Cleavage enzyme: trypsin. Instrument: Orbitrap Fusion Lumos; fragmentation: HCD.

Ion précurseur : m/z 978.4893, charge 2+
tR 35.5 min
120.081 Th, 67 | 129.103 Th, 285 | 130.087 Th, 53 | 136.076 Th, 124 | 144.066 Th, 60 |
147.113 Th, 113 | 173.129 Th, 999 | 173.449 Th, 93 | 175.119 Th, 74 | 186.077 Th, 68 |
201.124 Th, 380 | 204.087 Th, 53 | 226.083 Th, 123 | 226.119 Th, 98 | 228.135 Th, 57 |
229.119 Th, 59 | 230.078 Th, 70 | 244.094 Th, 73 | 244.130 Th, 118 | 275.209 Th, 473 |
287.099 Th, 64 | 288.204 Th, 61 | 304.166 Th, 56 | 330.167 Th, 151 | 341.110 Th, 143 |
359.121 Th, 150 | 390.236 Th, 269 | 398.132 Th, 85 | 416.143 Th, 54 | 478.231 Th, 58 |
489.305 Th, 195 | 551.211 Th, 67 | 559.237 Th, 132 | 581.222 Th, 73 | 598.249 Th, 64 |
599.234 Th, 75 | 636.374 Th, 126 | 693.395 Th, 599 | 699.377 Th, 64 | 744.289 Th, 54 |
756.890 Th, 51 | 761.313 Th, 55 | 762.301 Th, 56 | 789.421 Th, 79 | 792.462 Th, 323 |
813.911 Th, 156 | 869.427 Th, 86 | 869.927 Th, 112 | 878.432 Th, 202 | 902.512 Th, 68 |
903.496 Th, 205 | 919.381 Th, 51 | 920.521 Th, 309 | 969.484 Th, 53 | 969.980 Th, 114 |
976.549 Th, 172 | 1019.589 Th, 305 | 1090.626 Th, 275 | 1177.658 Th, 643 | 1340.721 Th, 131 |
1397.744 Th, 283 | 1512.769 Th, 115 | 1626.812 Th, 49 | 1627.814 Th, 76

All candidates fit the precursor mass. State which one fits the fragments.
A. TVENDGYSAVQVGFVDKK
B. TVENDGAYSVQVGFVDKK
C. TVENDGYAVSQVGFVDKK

A, which is TVENDGYSAVQVGFVDKK. b and y ions that find a matching peak: 22 for A, 20 for B and 20 for C.

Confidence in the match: 99%
Annotated peaks: 120.081 is immonium F; 129.103 is y_1-H2O; 130.087 is y_1-NH3; 136.076 is immonium Y; 147.113 is y_1; 173.129 is a_2; 201.124 is b_2; 226.083 is internal-EN-H2O; 228.135 is internal-VQ; 229.119 is internal-VE; 230.078 is internal-ND; 244.094 is internal-EN; 244.130 is internal-DK; 275.209 is y_2; 287.099 is internal-NDG; 304.166 is internal-VGF; 330.167 is b_3; 341.110 is internal-END-H2O; 359.121 is internal-END; 390.236 is y_3; 416.143 is internal-ENDG; 489.305 is y_4; 559.237 is b_5; 598.249 is b_6-H2O; 599.234 is b_6-NH3; 636.374 is y_5; 693.395 is y_6; 699.377 is y_13²⁺; 756.890 is y_14²⁺; 761.313 is b_7-H2O; 762.301 is b_7-NH3; 792.462 is y_7; 813.911 is y_15²⁺; 869.427 is y_16-H2O²⁺; 869.927 is y_16-NH3²⁺; 878.432 is y_16²⁺; 902.512 is y_8-H2O; 903.496 is y_8-NH3; 919.381 is b_9-H2O; 920.521 is y_8; 969.484 is p-H2O²⁺; 969.980 is p-NH3²⁺; 1019.589 is y_9; 1090.626 is y_10; 1177.658 is y_11; 1340.721 is y_12; 1397.744 is y_13; 1512.769 is y_14; 1626.812 is y_15; 1627.814 is y_15 isotope